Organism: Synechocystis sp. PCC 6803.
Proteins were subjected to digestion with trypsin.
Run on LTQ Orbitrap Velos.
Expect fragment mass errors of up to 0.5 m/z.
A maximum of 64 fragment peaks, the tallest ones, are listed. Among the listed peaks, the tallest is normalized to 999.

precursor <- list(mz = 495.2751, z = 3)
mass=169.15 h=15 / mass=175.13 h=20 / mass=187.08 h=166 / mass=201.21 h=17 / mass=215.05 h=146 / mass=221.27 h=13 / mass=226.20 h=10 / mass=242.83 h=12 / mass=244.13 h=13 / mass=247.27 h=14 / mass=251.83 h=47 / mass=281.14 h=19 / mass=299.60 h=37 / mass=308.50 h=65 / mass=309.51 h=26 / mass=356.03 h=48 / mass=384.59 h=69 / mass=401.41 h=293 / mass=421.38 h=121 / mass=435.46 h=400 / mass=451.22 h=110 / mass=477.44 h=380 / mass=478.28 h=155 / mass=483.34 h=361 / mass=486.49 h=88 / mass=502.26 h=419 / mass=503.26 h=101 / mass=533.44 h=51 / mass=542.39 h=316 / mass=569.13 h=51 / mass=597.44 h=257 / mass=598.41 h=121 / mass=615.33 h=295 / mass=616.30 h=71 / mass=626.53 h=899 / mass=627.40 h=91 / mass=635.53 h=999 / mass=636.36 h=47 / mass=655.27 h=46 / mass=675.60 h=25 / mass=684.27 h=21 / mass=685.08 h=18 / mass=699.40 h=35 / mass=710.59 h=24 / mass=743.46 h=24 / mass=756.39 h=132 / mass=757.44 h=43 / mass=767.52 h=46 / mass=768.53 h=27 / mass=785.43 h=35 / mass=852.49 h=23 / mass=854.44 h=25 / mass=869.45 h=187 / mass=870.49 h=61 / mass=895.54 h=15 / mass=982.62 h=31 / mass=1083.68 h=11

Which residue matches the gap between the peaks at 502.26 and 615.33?
The gap comes to 113.07. The residue that fits is leucine or isoleucine (L/I), residue mass 113.08.

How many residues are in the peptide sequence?
13 residues in total.

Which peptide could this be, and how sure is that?
DVDKLQGLLTPER (almost certain, 99%)

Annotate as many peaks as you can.
175.13 y1 | 187.08 a2 | 215.05 b2 | 251.83 y4++ | 435.46 b8++ | 451.22 y12-H2O+++ or y12-NH3+++ | 502.26 y4 | 503.26 y4 isotope | 533.44 b10-H2O++ | 542.39 b10++ | 615.33 y5 | 616.30 y5 isotope | 626.53 y11-H2O++ | 635.53 y11++ | 655.27 b12++ | 699.40 b6 | 756.39 b7 | 757.44 b7 isotope | 767.52 y7-H2O | 768.53 y7-H2O isotope | 785.43 y7 | 852.49 b8-NH3 | 869.45 b8 | 870.49 b8 isotope | 982.62 b9 | 1083.68 b10

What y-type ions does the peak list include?
y1, y4, y5, y7 and y11.

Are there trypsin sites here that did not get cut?
The missed-cleavage count is 1, with no cut after K4.